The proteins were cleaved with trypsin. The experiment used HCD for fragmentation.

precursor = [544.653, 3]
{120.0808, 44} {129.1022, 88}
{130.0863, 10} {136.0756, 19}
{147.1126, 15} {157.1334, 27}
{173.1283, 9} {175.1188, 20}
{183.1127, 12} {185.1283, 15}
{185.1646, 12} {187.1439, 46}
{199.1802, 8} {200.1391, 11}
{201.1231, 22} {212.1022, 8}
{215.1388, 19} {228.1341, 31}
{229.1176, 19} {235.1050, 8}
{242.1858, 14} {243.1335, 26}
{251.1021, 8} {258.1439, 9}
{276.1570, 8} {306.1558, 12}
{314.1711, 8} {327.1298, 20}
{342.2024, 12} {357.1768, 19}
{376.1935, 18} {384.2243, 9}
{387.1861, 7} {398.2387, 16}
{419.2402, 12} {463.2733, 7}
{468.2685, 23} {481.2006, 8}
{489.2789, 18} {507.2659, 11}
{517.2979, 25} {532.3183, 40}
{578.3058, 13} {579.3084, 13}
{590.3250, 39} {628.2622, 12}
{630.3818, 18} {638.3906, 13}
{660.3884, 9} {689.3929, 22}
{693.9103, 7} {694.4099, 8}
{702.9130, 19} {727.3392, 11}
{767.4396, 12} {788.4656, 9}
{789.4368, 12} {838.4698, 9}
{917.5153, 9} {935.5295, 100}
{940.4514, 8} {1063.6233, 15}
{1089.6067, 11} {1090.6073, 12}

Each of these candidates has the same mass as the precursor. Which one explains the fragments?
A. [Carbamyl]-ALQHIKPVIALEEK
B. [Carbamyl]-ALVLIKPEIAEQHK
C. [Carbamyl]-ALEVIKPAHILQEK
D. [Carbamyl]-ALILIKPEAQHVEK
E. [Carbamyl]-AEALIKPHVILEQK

C - [Carbamyl]-ALEVIKPAHILQEK. Matches among the b and y ions: 4 for A, 3 for B, 15 for C, 4 for D and 3 for E.

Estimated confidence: 0.99
Ions assigned:
m/z 147.1126: y1
m/z 276.1570: y2
m/z 517.2979: y4
m/z 630.3818: y5
m/z 767.4396: y6
m/z 384.2243: y6^2+
m/z 838.4698: y7
m/z 935.5295: y8
m/z 468.2685: y8^2+
m/z 1063.6233: y9
m/z 532.3183: y9^2+
m/z 638.3906: y11^2+
m/z 702.9130: y12^2+
m/z 228.1341: b2
m/z 357.1768: b3
m/z 129.1022: y1-18
m/z 130.0863: y1-17
m/z 258.1439: y2-18
m/z 387.1861: y3-17
m/z 917.5153: y8-18
m/z 693.9103: y12-18^2+
m/z 200.1391: a2
m/z 306.1558: int(PAH)
m/z 342.2024: int(LEV)
m/z 419.2402: int(PAHI)
m/z 694.4099: y12-18^2+ isotope